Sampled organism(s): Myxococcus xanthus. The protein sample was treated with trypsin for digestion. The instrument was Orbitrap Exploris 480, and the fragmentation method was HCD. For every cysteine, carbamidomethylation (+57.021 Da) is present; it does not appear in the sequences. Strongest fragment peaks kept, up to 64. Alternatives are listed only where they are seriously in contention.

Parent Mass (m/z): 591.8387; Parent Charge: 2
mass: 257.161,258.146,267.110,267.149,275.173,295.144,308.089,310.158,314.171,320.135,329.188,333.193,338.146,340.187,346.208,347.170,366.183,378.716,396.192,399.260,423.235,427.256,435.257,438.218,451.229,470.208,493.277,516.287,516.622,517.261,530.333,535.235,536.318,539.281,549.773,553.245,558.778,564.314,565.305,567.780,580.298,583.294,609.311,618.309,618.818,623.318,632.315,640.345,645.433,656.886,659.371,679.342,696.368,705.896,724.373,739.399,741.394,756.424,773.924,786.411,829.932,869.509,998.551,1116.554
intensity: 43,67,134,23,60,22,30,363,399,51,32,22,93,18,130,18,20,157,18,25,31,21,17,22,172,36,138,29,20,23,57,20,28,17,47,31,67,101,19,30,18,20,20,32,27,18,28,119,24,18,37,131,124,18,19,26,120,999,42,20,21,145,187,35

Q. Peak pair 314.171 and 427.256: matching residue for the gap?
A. The difference is 113.085, which corresponds to leucine or isoleucine (L/I), residue mass 113.084.

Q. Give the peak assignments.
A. 530.333 y4+, 659.371 y5+, 756.424 y6+, 378.716 y6++, 869.509 y7+, 435.257 y7++, 998.551 y8+, 314.171 b3+, 427.256 b4+, 739.399 y6-NH3+, 399.260 a4+, 340.187 int(EIP)

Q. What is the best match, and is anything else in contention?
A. {"ALEIPELLER": 0.99}